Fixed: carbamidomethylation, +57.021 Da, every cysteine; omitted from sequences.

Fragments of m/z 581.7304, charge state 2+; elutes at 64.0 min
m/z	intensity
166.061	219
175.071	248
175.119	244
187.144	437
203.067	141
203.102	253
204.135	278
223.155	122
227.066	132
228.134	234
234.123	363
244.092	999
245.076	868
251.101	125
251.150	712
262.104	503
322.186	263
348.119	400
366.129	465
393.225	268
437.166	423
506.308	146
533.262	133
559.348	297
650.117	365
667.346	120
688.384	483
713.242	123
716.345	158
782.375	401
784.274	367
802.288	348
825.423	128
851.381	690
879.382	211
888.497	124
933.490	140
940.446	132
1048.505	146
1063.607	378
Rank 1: DSYDSYAVQD [good, 90%]
Chemical formula: C49H67N11O22; Calculated monoisotopic mass: 1161.4462 Da; Precursor error: +0.0 ppm; Bond coverage: 4 of 9; Neutral mass: 1161.446 Da
Labelled peaks:
* 175.07 = a2
* 203.07 = b2
* 244.09 = y2-H2O
* 245.08 = y2-NH3
* 262.10 = y2
* 348.12 = b3-H2O
* 366.13 = b3
* 437.17 = int DSYA
* 713.24 = b6-H2O
* 784.27 = b7-H2O
* 802.29 = b7

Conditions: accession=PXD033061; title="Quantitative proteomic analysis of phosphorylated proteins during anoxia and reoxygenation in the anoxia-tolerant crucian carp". The sample was prepared from Carassius carassius. Sample conditions: material: brain; extract: phosphopeptides (TiO2 enrichment). The proteins underwent trypsin digestion. The instrument was Q Exactive.